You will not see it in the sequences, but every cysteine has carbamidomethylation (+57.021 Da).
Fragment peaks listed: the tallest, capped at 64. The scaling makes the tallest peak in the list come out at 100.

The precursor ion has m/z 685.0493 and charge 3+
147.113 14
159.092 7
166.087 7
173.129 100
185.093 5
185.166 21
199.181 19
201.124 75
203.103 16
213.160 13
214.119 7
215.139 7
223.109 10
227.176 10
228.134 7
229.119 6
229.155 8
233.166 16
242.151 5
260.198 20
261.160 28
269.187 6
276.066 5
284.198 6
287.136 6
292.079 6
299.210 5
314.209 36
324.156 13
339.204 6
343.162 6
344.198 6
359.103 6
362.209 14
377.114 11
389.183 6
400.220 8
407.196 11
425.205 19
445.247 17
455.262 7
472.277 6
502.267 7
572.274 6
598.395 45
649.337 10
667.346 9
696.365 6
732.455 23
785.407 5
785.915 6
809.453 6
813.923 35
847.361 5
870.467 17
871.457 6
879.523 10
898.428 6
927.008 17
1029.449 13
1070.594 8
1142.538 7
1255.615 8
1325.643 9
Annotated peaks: 173.129 -> a2, 201.124 -> b2, 598.395 -> y5, 314.209 -> b3, 813.923 -> y15²⁺, 260.198 -> y2, 199.181 -> internal IL-CO, 927.008 -> y17²⁺, 870.467 -> y16²⁺, 147.113 -> y1, 227.176 -> internal IL, 1070.594 -> y9, 228.134 -> internal LGG, 214.119 -> internal GGV, 343.162 -> internal GGVE, 809.453 -> y7-H2O, 785.915 -> y14²⁺+i, 229.119 -> internal VE, 339.204 -> internal PQL, 284.198 -> internal LLG, 785.407 -> y14²⁺, 242.151 -> internal QL
Sequences that fit:
1. SILLGGVEDVDKNDPQLLK [90%]
Mods: none; Formula: C90H153N23O31; Precursor error: +7.7 ppm; Explained intensity: 53%; Protein match: Cystatin domain-containing protein (NEMVEDRAFT_v1g204929, A7S0K4); Taxon: Nematostella vectensis; Cleavage: one end was not made by the enzyme; Residues the ladder does not order: S1-I2, G6-V10, D11-D14, P15-L17

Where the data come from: The sample was obtained from Nematostella vectensis. Recorded for this sample: material: whole polyps (3 females pooled); strain: North Carolina population; treatment: control (20 °C, normal conditions). The proteins had been digested by trypsin. MS/MS on Q Exactive, fragmentation by HCD.